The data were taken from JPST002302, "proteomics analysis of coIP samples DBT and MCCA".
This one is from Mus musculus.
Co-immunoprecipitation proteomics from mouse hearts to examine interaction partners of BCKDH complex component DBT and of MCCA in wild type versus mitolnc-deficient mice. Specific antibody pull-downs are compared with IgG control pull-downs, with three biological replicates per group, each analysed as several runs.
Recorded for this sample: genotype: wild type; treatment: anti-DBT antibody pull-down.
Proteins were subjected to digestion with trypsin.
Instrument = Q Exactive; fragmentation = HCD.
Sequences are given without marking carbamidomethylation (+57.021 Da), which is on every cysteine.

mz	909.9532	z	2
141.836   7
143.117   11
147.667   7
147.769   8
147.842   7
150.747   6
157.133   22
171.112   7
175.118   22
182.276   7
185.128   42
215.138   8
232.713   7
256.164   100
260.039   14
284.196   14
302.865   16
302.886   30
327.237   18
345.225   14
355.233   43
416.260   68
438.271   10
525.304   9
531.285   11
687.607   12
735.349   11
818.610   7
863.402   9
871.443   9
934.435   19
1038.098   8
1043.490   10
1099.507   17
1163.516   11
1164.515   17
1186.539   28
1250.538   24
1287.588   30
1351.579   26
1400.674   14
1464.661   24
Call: AIAVLTSGGDAQGM[Oxidation]N[Deamidated]AAVR
Assignment confidence: 99%
Share of listed intensity explained: 76%
Backbone bonds with an ion: 13 of 18
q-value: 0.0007
Protein's organism: Mus musculus
Observed mass: 1817.892 Da
Annotation: 143.12 int. AV-CO, 157.13 a2+, 171.11 int. AV, 175.12 y1+, 185.13 b2+, 215.14 int. LT, 256.16 b3+, 284.20 int. IAV, 327.24 a4+, 345.23 y3+, 355.23 b4+, 416.26 y4+, 531.29 y5+, 735.35 y7+, 863.40 y8+, 934.44 y9+, 1099.51 y12-CH4SO+, 1163.52 y12+, 1186.54 y13-CH4SO+, 1250.54 y13+, 1287.59 y14-CH4SO+, 1351.58 y14+, 1400.67 y15-CH4SO+, 1464.66 y15+